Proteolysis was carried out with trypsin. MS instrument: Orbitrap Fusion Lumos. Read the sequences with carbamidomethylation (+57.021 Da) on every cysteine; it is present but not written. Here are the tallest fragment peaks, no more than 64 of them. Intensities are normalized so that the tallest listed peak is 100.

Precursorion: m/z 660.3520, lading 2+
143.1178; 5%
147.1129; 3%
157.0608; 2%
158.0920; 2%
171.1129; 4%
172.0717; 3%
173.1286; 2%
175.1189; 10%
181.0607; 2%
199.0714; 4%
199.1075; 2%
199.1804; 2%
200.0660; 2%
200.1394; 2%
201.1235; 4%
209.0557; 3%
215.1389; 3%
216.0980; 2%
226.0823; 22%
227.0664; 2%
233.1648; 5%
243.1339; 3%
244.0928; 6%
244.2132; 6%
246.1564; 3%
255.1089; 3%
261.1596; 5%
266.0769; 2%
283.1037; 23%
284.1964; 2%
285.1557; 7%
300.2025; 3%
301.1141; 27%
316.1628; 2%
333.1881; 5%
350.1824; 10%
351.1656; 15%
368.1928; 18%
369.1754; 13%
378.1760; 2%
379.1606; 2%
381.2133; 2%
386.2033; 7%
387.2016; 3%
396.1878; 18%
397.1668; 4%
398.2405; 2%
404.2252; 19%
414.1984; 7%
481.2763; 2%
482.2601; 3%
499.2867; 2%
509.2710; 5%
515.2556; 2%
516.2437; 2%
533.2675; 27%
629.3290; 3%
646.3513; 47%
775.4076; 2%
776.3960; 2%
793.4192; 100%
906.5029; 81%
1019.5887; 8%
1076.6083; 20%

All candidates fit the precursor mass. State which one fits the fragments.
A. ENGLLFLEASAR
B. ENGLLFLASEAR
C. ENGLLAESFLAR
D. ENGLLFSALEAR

It is A, ENGLLFLEASAR. Matched b and y fragment ions: 13 for A, 11 for B, 9 for C and 10 for D.

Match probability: 0.99
Matched peaks:
175.1189  y1
246.1564  y2
333.1881  y3
404.2252  y4
533.2675  y5
646.3513  y6
793.4192  y7
906.5029  y8
1019.5887  y9
1076.6083  y10
244.0928  b2
301.1141  b3
414.1984  b4
158.0920  y1-NH3
316.1628  y3-NH3
387.2016  y4-NH3
515.2556  y5-H2O
516.2437  y5-NH3
629.3290  y6-NH3
775.4076  y7-H2O
776.3960  y7-NH3
226.0823  b2-H2O
227.0664  b2-NH3
283.1037  b3-H2O
396.1878  b4-H2O
509.2710  b5-H2O
216.0980  a2
386.2033  a4
143.1178  int. GL-CO
171.1129  int. GL
172.0717  int. NG
215.1389  int. LE-CO
233.1648  int. LF-CO
243.1339  int. LE
261.1596  int. LF
284.1964  int. GLL
285.1557  int. NGL
398.2405  int. NGLL